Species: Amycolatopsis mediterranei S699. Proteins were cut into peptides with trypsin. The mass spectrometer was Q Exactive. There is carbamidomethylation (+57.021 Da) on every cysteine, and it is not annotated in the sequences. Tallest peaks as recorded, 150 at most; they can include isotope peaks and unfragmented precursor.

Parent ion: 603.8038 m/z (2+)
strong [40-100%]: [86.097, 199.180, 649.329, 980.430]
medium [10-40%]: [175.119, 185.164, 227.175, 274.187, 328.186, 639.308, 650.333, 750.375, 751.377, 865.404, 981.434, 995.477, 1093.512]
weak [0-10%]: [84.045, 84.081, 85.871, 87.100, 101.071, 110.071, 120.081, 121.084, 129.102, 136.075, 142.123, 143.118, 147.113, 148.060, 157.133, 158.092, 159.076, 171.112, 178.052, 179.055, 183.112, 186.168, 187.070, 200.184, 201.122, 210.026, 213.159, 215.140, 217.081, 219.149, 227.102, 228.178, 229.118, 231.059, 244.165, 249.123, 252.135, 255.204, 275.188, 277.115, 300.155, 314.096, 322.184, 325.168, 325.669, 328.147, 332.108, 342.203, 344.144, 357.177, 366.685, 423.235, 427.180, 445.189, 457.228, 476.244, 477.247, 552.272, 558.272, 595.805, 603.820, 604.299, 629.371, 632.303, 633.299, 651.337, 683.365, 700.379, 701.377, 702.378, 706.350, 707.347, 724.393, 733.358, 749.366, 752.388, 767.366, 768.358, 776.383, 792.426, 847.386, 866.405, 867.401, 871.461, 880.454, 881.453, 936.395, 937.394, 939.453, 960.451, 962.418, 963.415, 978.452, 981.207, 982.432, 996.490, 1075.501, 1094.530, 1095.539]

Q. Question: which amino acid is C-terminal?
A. R (arginine).

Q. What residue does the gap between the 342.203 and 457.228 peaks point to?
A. The match is aspartate (D): gap 115.025, residue mass 115.027.

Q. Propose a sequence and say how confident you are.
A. LLDDTPETFR [firm, 99%]

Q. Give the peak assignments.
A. [(175.12, "y1"), (322.18, "y2"), (423.24, "y3"), (552.27, "y4"), (649.33, "y5"), (325.17, "y5++"), (750.38, "y6"), (865.40, "y7"), (980.43, "y8"), (1093.51, "y9"), (227.18, "b2"), (342.20, "b3"), (457.23, "b4"), (558.27, "b5"), (158.09, "y1-NH3"), (632.30, "y5-NH3"), (366.69, "y6-H2O++"), (847.39, "y7-H2O"), (962.42, "y8-H2O"), (1075.50, "y9-H2O"), (199.18, "a2"), (201.12, "int(LD-CO)"), (217.08, "int(DT)"), (227.10, "int(PE)"), (229.12, "int(LD)"), (231.06, "int(DD)"), (249.12, "int(TF)"), (314.10, "int(DDT-H2O)"), (328.15, "int(TPE)"), (332.11, "int(DDT)"), (344.14, "int(LDD)"), (445.19, "int(LDDT)"), (84.05, "immonium E-H2O"), (86.10, "immonium L/I"), (120.08, "immonium F"), (87.10, "immonium L/I M+1"), (121.08, "immonium F M+1"), (200.18, "a2 M+1"), (228.18, "b2 M+1"), (325.67, "y5++ M+1"), (650.33, "y5 M+1"), (651.34, "y5 M+2"), (751.38, "y6 M+1"), (752.39, "y6 M+2"), (866.41, "y7 M+1"), (867.40, "y7 M+2"), (963.42, "y8-H2O M+1"), (981.43, "y8 M+1"), (982.43, "y8 M+2")]
Probably mixed in: LVDLQYSDVR (2+), giving b2 213.16, y2 274.19, b3 328.19, y4 476.24, y5 639.31, y6 767.37, y7 880.45, y8 995.48